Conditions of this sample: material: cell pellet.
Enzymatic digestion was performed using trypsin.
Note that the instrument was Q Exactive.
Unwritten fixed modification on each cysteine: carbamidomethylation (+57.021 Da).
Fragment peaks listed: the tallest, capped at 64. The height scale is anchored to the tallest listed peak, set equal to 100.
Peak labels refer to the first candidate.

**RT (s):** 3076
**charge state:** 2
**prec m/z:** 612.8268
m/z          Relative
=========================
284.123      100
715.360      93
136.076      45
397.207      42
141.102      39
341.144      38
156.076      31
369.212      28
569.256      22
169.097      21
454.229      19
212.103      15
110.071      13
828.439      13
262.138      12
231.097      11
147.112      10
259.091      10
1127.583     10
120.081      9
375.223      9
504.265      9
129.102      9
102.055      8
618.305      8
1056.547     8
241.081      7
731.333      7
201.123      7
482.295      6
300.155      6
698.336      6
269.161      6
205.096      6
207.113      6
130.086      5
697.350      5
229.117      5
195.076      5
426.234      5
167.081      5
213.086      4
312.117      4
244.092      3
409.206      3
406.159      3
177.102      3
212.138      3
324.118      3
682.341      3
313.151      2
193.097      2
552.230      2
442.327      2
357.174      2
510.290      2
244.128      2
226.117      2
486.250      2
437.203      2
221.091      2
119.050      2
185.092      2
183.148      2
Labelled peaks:
147.112: y1
262.138: y2
375.223: y3
504.265: y4
618.305: y5
715.360: y6
828.439: y7
1056.547: y9
1127.583: y10
169.097: b2
284.123: b3
397.207: b4
510.290: b5
129.102: y1-H2O
130.086: y1-NH3
244.128: y2-H2O
486.250: y4-H2O
697.350: y6-H2O
698.336: y6-NH3
141.102: a2
369.212: a4
482.295: a5
201.123: int DL-CO
212.103: int PN
229.117: int DL
244.092: int NE
300.155: int ADL
341.144: int PNE
357.174: int NEL
454.229: int IPNE
569.256: int PNELD
102.055: imm. E
Peptide: PADLIPNELDK [confident, 99%]
Mods: none
Formula: C54H89N13O19
Monoisotopic mass: 1223.6398 Da
Matched intensity: 73%
Backbone bonds with an ion: 10 of 10
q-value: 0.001
Precursor neutral mass: 1223.639 Da